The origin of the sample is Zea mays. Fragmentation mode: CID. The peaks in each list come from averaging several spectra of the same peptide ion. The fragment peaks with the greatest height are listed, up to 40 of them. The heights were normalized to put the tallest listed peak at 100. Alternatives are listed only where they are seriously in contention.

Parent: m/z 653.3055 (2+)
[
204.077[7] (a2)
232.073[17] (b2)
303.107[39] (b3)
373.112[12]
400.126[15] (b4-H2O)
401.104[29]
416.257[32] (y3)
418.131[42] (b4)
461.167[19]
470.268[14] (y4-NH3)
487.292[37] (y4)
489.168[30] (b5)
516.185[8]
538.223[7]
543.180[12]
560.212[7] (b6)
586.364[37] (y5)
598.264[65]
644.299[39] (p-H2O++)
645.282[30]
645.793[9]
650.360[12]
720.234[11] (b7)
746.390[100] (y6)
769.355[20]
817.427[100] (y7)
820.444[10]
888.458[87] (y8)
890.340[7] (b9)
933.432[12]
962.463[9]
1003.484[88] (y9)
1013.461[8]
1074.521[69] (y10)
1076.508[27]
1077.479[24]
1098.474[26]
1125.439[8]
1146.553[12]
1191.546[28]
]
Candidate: C[Carbamidomethyl]AADAAC[Carbamidomethyl]VAQLR
ID confidence: 0.99
Modifications: carbamidomethylation on C1 and carbamidomethylation on C7
Theoretical neutral mass: 1304.5965 Da
Intensity explained: 67%
Cleavages seen: 8 of 11
Order not shown by the fragments: C1-A2, Q10-R12